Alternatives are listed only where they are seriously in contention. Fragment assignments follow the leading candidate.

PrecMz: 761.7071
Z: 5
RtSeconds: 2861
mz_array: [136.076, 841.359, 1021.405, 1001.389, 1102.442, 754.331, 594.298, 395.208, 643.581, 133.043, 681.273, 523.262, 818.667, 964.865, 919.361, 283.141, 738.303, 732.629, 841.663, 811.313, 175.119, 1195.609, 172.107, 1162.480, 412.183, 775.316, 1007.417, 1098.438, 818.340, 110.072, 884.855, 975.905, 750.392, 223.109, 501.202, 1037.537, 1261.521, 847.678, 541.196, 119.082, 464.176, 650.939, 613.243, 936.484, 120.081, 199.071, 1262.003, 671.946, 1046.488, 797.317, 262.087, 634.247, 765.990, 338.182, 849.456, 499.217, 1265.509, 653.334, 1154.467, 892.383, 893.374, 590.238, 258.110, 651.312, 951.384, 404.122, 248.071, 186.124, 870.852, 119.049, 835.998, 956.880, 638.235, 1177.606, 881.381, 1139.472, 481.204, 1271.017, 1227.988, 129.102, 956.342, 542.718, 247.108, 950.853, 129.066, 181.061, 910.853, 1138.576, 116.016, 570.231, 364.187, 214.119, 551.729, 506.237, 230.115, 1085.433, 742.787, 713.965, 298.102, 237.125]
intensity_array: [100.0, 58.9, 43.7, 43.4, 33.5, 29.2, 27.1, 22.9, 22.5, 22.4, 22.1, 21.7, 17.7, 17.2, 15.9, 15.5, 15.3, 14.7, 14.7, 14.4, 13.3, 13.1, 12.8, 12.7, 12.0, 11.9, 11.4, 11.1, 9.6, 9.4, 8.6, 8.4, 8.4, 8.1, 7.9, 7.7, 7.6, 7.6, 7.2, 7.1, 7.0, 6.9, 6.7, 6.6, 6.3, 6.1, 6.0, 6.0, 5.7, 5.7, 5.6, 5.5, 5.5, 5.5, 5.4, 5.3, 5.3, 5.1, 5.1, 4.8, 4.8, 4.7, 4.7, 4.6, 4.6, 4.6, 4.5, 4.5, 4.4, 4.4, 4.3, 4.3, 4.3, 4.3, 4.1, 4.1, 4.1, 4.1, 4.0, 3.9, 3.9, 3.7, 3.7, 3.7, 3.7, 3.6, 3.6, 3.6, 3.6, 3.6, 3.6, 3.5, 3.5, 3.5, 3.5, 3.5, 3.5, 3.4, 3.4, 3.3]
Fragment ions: 175.119 y1 +R | 338.182 y2 +Y | 395.208 y3 +G | 523.262 y4 +Q | 594.298 y5 +A | 754.331 y6 +C[Carbamidomethyl] | 841.359 y7 +S | 1001.389 y8 +C[Carbamidomethyl] | 501.202 y8²⁺ | 1102.442 y9 +T | 551.729 y9²⁺ | 1265.509 y10 +Y | 404.122 b3 +NEC[Carbamidomethyl] | 638.235 b5 +HP | 1139.472 b9 | 570.231 b9²⁺ | 742.787 b12²⁺ +GC[Carbamidomethyl]Q | 811.313 b13²⁺ +H | 884.855 b14²⁺ +F | 590.238 b14³⁺ | 964.865 b15²⁺ +C[Carbamidomethyl] | 643.581 b15³⁺ | 1021.405 b16²⁺ +L | 681.273 b16³⁺ | 1098.438 b18²⁺ +PG | 732.629 b18³⁺ | 1162.480 b19²⁺ +Q | 775.316 b19³⁺ | 818.340 b20³⁺ +E | 506.237 y4-NH3 | 412.183 y7-H2O²⁺ | 1085.433 y9-NH3 | 542.718 y9-H2O²⁺ | 262.087 b4-H2O²⁺ | 1007.417 b8-NH3 | 956.342 b15-NH3²⁺ | 1261.521 b21-H2O²⁺ | 1262.003 b21-NH3²⁺ | 230.115 int QE-CO | 248.071 int C[Carbamidomethyl]S | 258.110 int QE | 283.141 int PGQ | 499.217 int PGQES | 110.072 imm(H) | 120.081 imm(F) | 133.043 imm(C(cam)) | 136.076 imm(Y) | 818.667 b20³⁺ iso1
First choice: NEC[Carbamidomethyl]HPERTDGC[Carbamidomethyl]QHFC[Carbamidomethyl]LPGQESYTC[Carbamidomethyl]SC[Carbamidomethyl]AQGYR
Match probability: 0.99
Not ruled out: none found
Elemental formula: C153H226N50O55S5
Calculated monoisotopic mass: 3803.5028 Da
Precursor error: -1.0 ppm
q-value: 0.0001
From protein: Vitamin K-dependent protein Z (PROZ, P22891)
Observed mass: 3803.499 Da
Stretches of unproven order: N1-C3, H4-P5, E6-D9, G10-Q12, P17-G18

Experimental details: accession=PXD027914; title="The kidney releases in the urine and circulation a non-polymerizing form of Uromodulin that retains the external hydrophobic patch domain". The origin of the sample is Homo sapiens. Digest: trypsin. Fragmentation | HCD.